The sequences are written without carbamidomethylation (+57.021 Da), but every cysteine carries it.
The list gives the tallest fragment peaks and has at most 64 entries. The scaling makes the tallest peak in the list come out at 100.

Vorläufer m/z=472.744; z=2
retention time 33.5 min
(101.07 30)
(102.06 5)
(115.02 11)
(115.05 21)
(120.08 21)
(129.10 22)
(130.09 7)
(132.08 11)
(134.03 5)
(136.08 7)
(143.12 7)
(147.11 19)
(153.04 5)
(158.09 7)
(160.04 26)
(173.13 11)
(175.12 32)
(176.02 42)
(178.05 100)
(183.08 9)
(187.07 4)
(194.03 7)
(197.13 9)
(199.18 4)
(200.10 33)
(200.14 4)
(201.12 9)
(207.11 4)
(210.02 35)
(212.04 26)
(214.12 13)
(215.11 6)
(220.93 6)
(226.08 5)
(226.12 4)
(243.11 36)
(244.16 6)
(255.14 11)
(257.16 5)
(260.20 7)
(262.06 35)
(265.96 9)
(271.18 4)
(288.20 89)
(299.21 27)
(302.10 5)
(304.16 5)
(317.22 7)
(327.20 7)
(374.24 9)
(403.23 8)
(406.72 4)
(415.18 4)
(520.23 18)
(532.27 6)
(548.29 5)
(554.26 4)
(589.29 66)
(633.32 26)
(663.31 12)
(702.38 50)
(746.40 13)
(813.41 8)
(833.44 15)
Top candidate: (carb)-AQLGEDIR - 0.85
Molecular formula: C38H65N13O15; Backbone bonds with an ion: 7 of 7; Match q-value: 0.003; Protein match: TFG protein (Tfg, Q9Z1A1); Position in protein: 15-22; Taxon: Mus musculus; Neutral mass: 943.473 Da; Order not shown by the fragments: none
Peak annotations:
(101.07 30) "imm Q"
(102.06 5) "imm E"
(115.02 11) "n/a"
(115.05 21) "b1"
(120.08 21) "n/a"
(129.10 22) "n/a"
(130.09 7) "n/a"
(132.08 11) "n/a"
(134.03 5) "n/a"
(136.08 7) "n/a"
(143.12 7) "n/a"
(147.11 19) "n/a"
(153.04 5) "n/a"
(158.09 7) "y1-NH3"
(160.04 26) "n/a"
(173.13 11) "n/a"
(175.12 32) "y1"
(176.02 42) "n/a"
(178.05 100) "n/a"
(183.08 9) "n/a"
(187.07 4) "n/a"
(194.03 7) "n/a"
(197.13 9) "n/a"
(199.18 4) "n/a"
(200.10 33) "n/a"
(200.14 4) "n/a"
(201.12 9) "n/a"
(207.11 4) "n/a"
(210.02 35) "n/a"
(212.04 26) "n/a"
(214.12 13) "n/a"
(215.11 6) "a2"
(220.93 6) "n/a"
(226.08 5) "b2-NH3"
(226.12 4) "n/a"
(243.11 36) "b2"
(244.16 6) "n/a"
(255.14 11) "n/a"
(257.16 5) "n/a"
(260.20 7) "n/a"
(262.06 35) "n/a"
(265.96 9) "n/a"
(271.18 4) "y2-NH3"
(288.20 89) "y2"
(299.21 27) "n/a"
(302.10 5) "internal GED"
(304.16 5) "n/a"
(317.22 7) "n/a"
(327.20 7) "n/a"
(374.24 9) "n/a"
(403.23 8) "y3"
(406.72 4) "y7-H2O²⁺"
(415.18 4) "internal LGED"
(520.23 18) "n/a"
(532.27 6) "y4"
(548.29 5) "n/a"
(554.26 4) "n/a"
(589.29 66) "y5"
(633.32 26) "n/a"
(663.31 12) "n/a"
(702.38 50) "y6"
(746.40 13) "n/a"
(813.41 8) "y7-NH3"
(833.44 15) "n/a"

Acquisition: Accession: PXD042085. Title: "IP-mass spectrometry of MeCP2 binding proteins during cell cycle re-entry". The sample was taken from Mus musculus. Conditions of this sample: strain: NIH3T3; material: cells; time: 9 hours. enzyme=trypsin. The experiment used Q Exactive as its mass spectrometer.